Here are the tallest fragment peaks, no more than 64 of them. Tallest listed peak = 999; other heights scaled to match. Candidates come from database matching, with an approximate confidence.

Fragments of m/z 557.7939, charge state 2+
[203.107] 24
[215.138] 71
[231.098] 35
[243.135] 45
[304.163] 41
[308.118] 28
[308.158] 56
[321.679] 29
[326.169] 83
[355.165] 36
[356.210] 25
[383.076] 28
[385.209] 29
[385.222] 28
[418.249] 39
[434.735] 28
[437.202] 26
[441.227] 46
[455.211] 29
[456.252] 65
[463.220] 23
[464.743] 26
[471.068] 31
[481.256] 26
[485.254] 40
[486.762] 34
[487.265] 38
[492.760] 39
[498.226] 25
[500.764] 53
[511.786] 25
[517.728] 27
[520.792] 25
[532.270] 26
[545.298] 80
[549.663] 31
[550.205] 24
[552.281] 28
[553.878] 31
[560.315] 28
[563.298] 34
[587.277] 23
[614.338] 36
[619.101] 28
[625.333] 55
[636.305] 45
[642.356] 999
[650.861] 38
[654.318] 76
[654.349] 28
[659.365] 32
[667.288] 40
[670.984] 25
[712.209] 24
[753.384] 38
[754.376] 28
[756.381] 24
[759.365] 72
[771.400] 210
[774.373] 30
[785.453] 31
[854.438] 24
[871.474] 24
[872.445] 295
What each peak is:
ion	m/z
y2 +ER	304.163
y4 +QL	545.298
y5 +P	642.356
y5²⁺	321.679
y6 +E	771.400
y7 +T	872.445
b2 +EI	243.135
y5-NH3	625.333
y6-H2O	753.384
y6-NH3	754.376
y7-H2O	854.438
b3-H2O	326.169
b4-H2O	455.211
a2	215.138
int TE	231.098
Hits: {"EITEPQLER": 0.99}
Modified residues: none | Monoisotopic mass: 1113.5666 Da | Error: +6.0 ppm | Backbone bonds with an ion: 5 of 8 | Protein: NADPH-dependent aldehyde reductase 1, chloroplastic-like (LOC101505375, A0A1S2YP40) | Residues: 145-153 | Protein's organism: Cicer arietinum | Measured neutral mass: 1113.573 Da | Cleavage: one end was not made by the enzyme

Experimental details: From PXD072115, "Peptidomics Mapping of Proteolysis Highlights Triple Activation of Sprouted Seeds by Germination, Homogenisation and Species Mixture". The data come from timsTOF Pro.